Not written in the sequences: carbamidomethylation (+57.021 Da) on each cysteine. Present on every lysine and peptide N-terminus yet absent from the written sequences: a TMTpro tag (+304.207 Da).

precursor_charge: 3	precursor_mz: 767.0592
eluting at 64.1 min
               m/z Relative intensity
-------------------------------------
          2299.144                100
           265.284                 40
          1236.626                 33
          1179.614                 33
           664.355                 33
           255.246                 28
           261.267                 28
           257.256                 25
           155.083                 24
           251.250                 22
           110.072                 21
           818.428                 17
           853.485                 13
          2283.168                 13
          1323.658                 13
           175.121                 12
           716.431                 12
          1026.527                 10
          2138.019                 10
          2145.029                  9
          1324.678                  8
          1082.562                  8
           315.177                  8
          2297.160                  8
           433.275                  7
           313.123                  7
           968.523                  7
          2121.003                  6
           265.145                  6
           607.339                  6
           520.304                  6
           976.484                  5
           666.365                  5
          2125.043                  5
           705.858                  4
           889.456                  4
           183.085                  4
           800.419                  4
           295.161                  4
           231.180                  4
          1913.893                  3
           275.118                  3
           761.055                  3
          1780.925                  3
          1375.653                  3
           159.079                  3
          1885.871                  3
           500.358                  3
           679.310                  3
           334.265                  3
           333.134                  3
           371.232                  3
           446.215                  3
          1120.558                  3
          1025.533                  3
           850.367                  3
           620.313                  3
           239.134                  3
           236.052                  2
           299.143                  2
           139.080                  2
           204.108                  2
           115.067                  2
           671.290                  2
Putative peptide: QSSGPGASSGPGGDHSELIVR - very strong
Calculated monoisotopic mass: 2298.1525 Da
Precursor mass error: +1.4 ppm
Bond coverage: 16 of 20
Source protein: Elongation factor 1-delta (A0A8C2M7H7)
Ion assignments:
- 110.072: immonium H
- 175.121: y1
- 433.275: b1
- 500.358: y4
- 520.304: b2
- 607.339: b3
- 664.355: b4
- 705.858: y14 2+
- 716.431: y6
- 761.055: parent-H2O 3+
- 800.419: b6-H2O
- 818.428: b6
- 853.485: y7
- 889.456: b7
- 968.523: y8
- 976.484: b8
- 1025.533: y9
- 1082.562: y10
- 1120.558: b10
- 1179.614: y11
- 1236.626: y12
- 1323.658: y13
- 2125.043: b20

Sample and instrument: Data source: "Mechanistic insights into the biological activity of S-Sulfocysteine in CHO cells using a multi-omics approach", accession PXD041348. Sampled organism(s): Cricetulus griseus. Sample details: run type: fraction series; strain: CHO-K1 GS; material: cells; extract: tryptic peptides, high pH reversed-phase fraction; fraction: fraction 1. Enzyme used for proteolysis: trypsin. Note that the instrument was timsTOF Pro.